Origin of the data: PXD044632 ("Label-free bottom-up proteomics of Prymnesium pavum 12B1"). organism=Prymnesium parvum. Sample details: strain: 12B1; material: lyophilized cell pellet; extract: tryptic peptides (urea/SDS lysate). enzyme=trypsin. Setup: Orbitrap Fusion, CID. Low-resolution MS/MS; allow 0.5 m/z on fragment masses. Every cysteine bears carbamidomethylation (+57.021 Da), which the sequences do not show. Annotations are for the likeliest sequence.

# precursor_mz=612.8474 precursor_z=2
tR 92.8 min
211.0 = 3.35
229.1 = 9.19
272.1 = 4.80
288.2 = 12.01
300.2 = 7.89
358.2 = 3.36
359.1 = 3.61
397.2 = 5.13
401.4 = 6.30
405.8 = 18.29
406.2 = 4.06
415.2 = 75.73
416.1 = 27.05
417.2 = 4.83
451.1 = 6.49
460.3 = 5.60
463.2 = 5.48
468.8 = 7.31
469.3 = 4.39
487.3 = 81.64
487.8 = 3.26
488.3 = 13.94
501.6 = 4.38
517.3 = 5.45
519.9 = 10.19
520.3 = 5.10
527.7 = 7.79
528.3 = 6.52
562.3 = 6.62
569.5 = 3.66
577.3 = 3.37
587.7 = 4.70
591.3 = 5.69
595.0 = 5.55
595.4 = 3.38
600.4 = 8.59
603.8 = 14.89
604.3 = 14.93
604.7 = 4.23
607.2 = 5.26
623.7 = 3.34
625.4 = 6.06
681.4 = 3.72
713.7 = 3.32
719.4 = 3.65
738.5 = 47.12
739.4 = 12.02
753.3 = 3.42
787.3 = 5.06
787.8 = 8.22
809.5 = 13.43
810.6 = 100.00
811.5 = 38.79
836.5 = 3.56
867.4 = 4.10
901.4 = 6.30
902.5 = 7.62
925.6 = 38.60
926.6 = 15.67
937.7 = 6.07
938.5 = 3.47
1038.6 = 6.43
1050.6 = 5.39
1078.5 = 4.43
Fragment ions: {"288.2": "y2+ +LR", "487.3": "y4+ +AQ", "600.4": "y5+ +I", "810.6": "y7+ +PL", "405.8": "y7++", "925.6": "y8+ +D", "1038.6": "y9+ +I", "519.9": "y9++", "300.2": "b3+ +ADI", "415.2": "b4+ +D", "625.4": "b6+ +PL", "738.5": "b7+ +I", "809.5": "b8+ +A", "1050.6": "b10+ +QL", "469.3": "y4-H2O+", "397.2": "b4-H2O+", "272.1": "a3+", "603.8": "precursor-H2O++", "739.4": "b7+ M+1", "811.5": "y7+ M+1", "926.6": "y8+ M+1"}
Proposed sequence: ADIDPLIAQLR (0.99)
Modified residues: none; Elemental formula: C54H93N15O17; Monoisotopic mass: 1223.6874 Da; Precursor error: -5.8 ppm; Intensity explained: 67%; Cleavages seen: 8 of 10; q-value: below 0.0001; Source protein: Terpene cyclase/mutase family member (AB1Y20_003746, A0AB34J7H5); Location: 399-409; Order taken from the database: A1-D2, P5-L6